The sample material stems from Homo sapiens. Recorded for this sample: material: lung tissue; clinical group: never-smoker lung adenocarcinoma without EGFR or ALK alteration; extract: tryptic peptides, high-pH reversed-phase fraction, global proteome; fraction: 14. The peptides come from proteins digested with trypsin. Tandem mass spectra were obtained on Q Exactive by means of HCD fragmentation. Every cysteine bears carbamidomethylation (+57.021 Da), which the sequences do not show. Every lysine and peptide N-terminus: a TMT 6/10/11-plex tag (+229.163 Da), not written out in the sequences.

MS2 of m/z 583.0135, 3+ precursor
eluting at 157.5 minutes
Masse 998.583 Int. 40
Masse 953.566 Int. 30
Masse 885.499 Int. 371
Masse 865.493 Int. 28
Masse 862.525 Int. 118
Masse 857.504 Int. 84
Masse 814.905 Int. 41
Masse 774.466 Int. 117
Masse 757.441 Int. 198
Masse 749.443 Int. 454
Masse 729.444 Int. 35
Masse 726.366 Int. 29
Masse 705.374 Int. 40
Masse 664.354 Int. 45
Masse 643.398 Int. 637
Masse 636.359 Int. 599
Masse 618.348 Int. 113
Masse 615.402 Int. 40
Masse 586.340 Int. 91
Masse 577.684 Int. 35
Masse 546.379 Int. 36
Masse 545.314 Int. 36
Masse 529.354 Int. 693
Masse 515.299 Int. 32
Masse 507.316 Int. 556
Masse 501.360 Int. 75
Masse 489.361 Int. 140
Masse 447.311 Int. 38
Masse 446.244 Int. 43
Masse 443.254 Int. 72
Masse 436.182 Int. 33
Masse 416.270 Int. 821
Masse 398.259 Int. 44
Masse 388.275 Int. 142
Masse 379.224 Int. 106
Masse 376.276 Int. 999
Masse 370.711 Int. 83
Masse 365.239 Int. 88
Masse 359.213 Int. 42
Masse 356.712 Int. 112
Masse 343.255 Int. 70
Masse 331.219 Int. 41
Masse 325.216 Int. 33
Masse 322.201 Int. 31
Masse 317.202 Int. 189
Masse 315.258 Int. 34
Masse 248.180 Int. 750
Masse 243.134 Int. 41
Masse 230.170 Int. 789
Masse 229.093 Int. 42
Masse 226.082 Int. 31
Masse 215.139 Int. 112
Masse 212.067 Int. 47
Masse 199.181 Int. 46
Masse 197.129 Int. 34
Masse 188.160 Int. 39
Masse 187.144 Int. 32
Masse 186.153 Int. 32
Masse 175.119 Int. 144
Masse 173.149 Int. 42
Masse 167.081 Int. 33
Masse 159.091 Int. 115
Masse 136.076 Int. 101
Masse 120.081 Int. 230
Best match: SVLNNQLLEMK - firm
Mods: only the fixed ones; Formula: C71[13C]8H137N17[15N]2O22S; Mass error: +4.1 ppm; Share of listed intensity explained: 69%; Cleavages seen: 10 of 10; Taxon: Homo sapiens; Measured neutral mass: 1746.019 Da
Peaks accounted for:
Masse 998.583 Int. 40 b7
Masse 953.566 Int. 30 unassigned
Masse 885.499 Int. 371 b6
Masse 865.493 Int. 28 unassigned
Masse 862.525 Int. 118 y5
Masse 857.504 Int. 84 a6
Masse 814.905 Int. 41 unassigned
Masse 774.466 Int. 117 unassigned
Masse 757.441 Int. 198 b5
Masse 749.443 Int. 454 y4
Masse 729.444 Int. 35 a5
Masse 726.366 Int. 29 unassigned
Masse 705.374 Int. 40 unassigned
Masse 664.354 Int. 45 unassigned
Masse 643.398 Int. 637 b4
Masse 636.359 Int. 599 y3
Masse 618.348 Int. 113 y3-H2O
Masse 615.402 Int. 40 a4
Masse 586.340 Int. 91 unassigned
Masse 577.684 Int. 35 unassigned
Masse 546.379 Int. 36 unassigned
Masse 545.314 Int. 36 unassigned
Masse 529.354 Int. 693 b3
Masse 515.299 Int. 32 unassigned
Masse 507.316 Int. 556 y2
Masse 501.360 Int. 75 a3
Masse 489.361 Int. 140 unassigned
Masse 447.311 Int. 38 unassigned
Masse 446.244 Int. 43 unassigned
Masse 443.254 Int. 72 unassigned
Masse 436.182 Int. 33 unassigned
Masse 416.270 Int. 821 b2
Masse 398.259 Int. 44 b2-H2O
Masse 388.275 Int. 142 a2
Masse 379.224 Int. 106 unassigned
Masse 376.276 Int. 999 y1
Masse 370.711 Int. 83 unassigned
Masse 365.239 Int. 88 unassigned
Masse 359.213 Int. 42 unassigned
Masse 356.712 Int. 112 unassigned
Masse 343.255 Int. 70 unassigned
Masse 331.219 Int. 41 unassigned
Masse 325.216 Int. 33 unassigned
Masse 322.201 Int. 31 unassigned
Masse 317.202 Int. 189 b1
Masse 315.258 Int. 34 unassigned
Masse 248.180 Int. 750 unassigned
Masse 243.134 Int. 41 int LE
Masse 230.170 Int. 789 intact tag
Masse 229.093 Int. 42 int NN
Masse 226.082 Int. 31 unassigned
Masse 215.139 Int. 112 int LE-CO
Masse 212.067 Int. 47 unassigned
Masse 199.181 Int. 46 unassigned
Masse 197.129 Int. 34 unassigned
Masse 188.160 Int. 39 unassigned
Masse 187.144 Int. 32 unassigned
Masse 186.153 Int. 32 unassigned
Masse 175.119 Int. 144 unassigned
Masse 173.149 Int. 42 unassigned
Masse 167.081 Int. 33 unassigned
Masse 159.091 Int. 115 unassigned
Masse 136.076 Int. 101 unassigned
Masse 120.081 Int. 230 unassigned